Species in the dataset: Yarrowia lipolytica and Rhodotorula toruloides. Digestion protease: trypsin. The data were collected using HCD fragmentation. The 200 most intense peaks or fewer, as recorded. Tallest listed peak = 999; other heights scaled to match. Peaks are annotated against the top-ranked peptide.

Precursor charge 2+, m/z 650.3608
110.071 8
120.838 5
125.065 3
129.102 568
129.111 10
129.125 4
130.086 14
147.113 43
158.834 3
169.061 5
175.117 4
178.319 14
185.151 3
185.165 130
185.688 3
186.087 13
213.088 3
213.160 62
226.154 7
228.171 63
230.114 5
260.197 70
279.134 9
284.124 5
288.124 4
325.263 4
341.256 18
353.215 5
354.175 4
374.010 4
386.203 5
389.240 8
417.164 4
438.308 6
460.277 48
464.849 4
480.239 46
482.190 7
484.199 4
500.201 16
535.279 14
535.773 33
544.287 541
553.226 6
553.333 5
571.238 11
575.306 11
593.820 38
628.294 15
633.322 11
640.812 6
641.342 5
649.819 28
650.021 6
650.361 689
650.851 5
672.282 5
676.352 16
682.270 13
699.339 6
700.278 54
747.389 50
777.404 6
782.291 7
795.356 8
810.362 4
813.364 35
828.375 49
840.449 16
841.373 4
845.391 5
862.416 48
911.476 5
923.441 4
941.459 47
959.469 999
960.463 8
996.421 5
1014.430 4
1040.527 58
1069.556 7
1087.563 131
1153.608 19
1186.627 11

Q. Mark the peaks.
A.
y1 +K 147.11
y2 +I 260.20
y3 +E 389.24
y4 +A 460.28
y5 +D 575.31
y6 +T 676.35
y7 +A 747.39
y8 +D 862.42
y9 +P 959.47
y9^2 480.24
y10 +K 1087.56
y10^2 544.29
y11 +V 1186.63
y11^2 593.82
b2 +IV 213.16
b3 +K 341.26
b4 +P 438.31
b5 +D 553.33
b8 +ATD 840.45
b9 +A 911.48
b10 +E 1040.53
b11 +I 1153.61
y1-H2O 129.10
y1-NH3 130.09
y8-NH3 845.39
y9-H2O 941.46
y10-H2O 1069.56
y10-H2O^2 535.28
y10-NH3^2 535.77
a2 185.17
prec^2 650.36
internal PD 213.09
internal KP 226.15
internal VK 228.17
internal PDA 284.12
internal TDAE 417.16
internal PDATD 500.20
internal PDATDA 571.24

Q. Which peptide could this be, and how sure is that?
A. IVKPDATDAEIK
Match confidence: 0.99
Alternative assignments: none close

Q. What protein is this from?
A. BY PROTMAP: gi|342320670|gb|EGU12609.1| Proteophosphoglycan ppg4 [Rhodotorula glutinis ATCC 204091] (FGENESH: predicted gene_1.681, A0A0K3C8L8, Rhodotorula toruloides), residues 253 to 264 (shared; other genes: 2).

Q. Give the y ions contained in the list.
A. y1, y2, y3, y4, y5, y6, y7, y8, y9, y10 and y11.

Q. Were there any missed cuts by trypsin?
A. There are none.

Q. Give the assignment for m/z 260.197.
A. Ion: y2. m/z: 260.197. Corresponds to the last 2 residues (IK), charge 1+.